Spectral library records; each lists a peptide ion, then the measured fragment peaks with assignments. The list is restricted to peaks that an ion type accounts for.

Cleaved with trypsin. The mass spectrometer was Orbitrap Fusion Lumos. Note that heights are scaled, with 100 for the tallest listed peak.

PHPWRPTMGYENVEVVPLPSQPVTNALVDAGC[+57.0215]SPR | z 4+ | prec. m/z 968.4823
(169.133,8) [int(VP-CO)]
(183.149,5) [int(PL-CO)]
(197.128,6) [int(VP)]
(207.124,6) [a2]
(211.144,5) [int(PL)]
(216.098,4) [int(SQ)]
(235.119,43) [b2]
(272.171,6) [y2]
(287.135,4) [int(TNA)]
(295.140,11) [int(PSQ-H2O)]
(298.176,4) [int(LPS)]
(313.151,17) [int(PSQ)]
(483.257,10) [int(PVTNA)]
(509.270,7) [int(PSQPV)]
(523.286,4) [int(PLPSQ)]
(576.256,13) [y5]
(647.292,48) [y6]
(674.358,5) [b5]
(762.320,36) [y7]
(861.388,41) [y8]
(974.471,36) [y9]
(1045.507,19) [y10]
(1260.599,40) [y12]
(1352.620,7) [b11]
(1359.657,6) [y13]
(1439.702,8) [y14-NH3]
(1456.719,54) [y14]
(1565.732,34) [b13]
(1666.787,9) [a14]
(1677.753,6) [b14-NH3]
(1694.770,100) [b14]
(1765.850,8) [a15]
(1768.869,7) [y17]
(1793.846,76) [b15]
(1864.916,13) [y18-NH3]
(1892.904,61) [b16]
(1989.953,8) [b17]
(2103.039,13) [b18]
(2415.188,6) [b21]
Posterior probability: 95%

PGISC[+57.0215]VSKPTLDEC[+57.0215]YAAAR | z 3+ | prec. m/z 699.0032
(171.113,4) [int(GI)]
(175.120,6) [y1]
(181.098,2) [int(PT-H2O)]
(187.108,1) [int(VS)]
(199.109,3) [int(PT)]
(201.124,1) [int(IS)]
(215.140,2) [int(TL)]
(216.135,8) [int(SK)]
(232.112,3) [int(C[+57.0215]V-CO)]
(240.171,3) [a3]
(248.071,9) [int(SC[+57.0215])]
(258.146,2) [int(GIS)]
(260.107,2) [int(C[+57.0215]V)]
(268.167,5) [b3]
(290.081,1) [int(EC[+57.0215])]
(317.194,2) [y3]
(337.188,3) [b4-H2O]
(347.140,6) [int(SC[+57.0215]V)]
(355.199,3) [b4]
(388.231,5) [y4]
(427.219,3) [int(PTLD)]
(434.172,2) [int(SC[+57.0215]VS)]
(497.221,1) [b5-H2O]
(515.228,3) [b5]
(551.294,8) [y5]
(586.299,2) [a6]
(614.296,4) [b6]
(701.336,2) [b7]
(711.327,15) [y6]
(741.359,1) [y13^2]
(822.358,3) [y7-H2O]
(829.425,3) [b8]
(840.367,22) [y7]
(905.410,3) [y16-H2O^2]
(955.389,29) [y8]
(1068.475,17) [y9]
(1151.513,1) [y10-H2O]
(1169.524,17) [y10]
(1248.570,7) [y11-H2O]
(1266.577,100) [y11]
(1394.668,9) [y12]
(1481.715,7) [y13]
(1740.797,3) [y15]
(1827.837,6) [y16]
(1997.935,5) [y18]
Posterior probability: 99%